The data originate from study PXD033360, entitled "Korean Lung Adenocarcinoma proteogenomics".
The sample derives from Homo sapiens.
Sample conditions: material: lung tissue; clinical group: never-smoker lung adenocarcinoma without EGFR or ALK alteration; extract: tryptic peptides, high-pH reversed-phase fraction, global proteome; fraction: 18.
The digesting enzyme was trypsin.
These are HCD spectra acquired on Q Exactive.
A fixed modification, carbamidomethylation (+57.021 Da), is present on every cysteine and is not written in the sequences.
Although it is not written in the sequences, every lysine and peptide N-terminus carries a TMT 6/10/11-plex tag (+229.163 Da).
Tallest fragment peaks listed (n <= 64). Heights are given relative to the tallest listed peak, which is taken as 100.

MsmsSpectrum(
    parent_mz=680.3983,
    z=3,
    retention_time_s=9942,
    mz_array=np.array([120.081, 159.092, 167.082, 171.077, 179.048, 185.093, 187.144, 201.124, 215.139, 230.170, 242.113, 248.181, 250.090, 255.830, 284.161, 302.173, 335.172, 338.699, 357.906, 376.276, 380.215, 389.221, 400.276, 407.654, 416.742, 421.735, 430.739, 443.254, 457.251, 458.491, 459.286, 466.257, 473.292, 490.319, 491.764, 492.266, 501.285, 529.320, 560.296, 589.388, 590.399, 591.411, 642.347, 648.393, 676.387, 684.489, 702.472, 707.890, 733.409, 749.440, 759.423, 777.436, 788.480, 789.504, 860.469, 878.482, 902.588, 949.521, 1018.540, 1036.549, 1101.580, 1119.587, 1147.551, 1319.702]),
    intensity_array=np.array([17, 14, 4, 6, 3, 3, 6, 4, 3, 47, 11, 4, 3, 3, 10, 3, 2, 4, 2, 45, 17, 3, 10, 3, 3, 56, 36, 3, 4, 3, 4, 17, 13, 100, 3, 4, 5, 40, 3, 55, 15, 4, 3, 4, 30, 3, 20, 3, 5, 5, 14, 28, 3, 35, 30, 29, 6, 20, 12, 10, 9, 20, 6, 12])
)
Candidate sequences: {"GIEFTTASTLSLVNK": "99%"}
PTMs: only the fixed ones
Monoisotopic mass: 2038.1716 Da
Matched intensity: 70%
Bond coverage: 13 of 14
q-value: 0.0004
Protein: Protein SON (SON, P18583)
Residues whose order the peaks leave open: G1-I2
Assignments: 120.081: immonium F; 187.144: int. TL-28; 201.124: int. LS; 215.139: int. TL; 230.170: cleaved tag; 284.161: int. STL-18; 302.173: int. STL; 376.276: y1; 400.276: b2; 473.292: y2-17; 490.319: y2; 529.320: b3; 589.388: y3; 648.393: a4; 676.387: b4; 702.472: y4; 749.440: a5; 759.423: b5-18; 777.436: b5; 789.504: y5; 860.469: b6-18; 878.482: b6; 902.588: y6; 949.521: b7; 1018.540: b8-18; 1036.549: b8; 1119.587: b9-18; 1319.702: b11-18